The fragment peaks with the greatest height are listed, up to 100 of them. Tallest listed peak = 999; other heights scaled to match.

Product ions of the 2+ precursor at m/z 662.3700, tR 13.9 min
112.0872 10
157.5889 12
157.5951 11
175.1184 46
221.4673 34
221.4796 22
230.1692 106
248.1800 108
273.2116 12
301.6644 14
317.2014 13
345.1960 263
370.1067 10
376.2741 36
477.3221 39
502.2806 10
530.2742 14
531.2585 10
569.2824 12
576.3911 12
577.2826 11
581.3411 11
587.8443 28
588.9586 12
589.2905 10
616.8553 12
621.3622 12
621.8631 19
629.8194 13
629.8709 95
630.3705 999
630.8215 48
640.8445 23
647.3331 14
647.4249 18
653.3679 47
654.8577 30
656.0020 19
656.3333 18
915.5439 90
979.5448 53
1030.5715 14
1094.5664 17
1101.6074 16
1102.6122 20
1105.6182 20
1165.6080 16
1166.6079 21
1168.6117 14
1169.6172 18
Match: (tmt)-N(deam)GQM(ox)AVTK(tmt)
ID confidence: 0.99
Modifications: a TMT 6/10/11-plex tag on the N-terminus, deamidation on N1, oxidation on M4 and a TMT 6/10/11-plex tag on K8
Calculated monoisotopic mass: 1322.7270 Da
Precursor error: -1.2 ppm
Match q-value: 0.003
Marked peaks:
630.3705: precursor-CH4SO^2
345.1960: b1
230.1692: intact tag
915.5439: y7-CH4SO
979.5448: y7
653.3679: precursor-H2O^2
477.3221: y2
376.2741: y1
647.4249: y4
530.2742: b3
317.2014: a1
576.3911: y3
502.2806: a3

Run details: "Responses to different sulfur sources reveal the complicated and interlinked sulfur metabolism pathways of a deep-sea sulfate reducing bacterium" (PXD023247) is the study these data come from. Species of origin: Oceanidesulfovibrio marinus. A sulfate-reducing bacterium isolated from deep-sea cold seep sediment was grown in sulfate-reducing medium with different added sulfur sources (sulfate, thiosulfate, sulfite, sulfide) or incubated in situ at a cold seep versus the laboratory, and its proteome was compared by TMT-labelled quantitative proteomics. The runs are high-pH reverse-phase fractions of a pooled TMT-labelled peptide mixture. Conditions of this sample: run type: fraction series; strain: CS1; material: cells. Proteins were proteolysed with trypsin. These are HCD spectra acquired on Q Exactive Plus.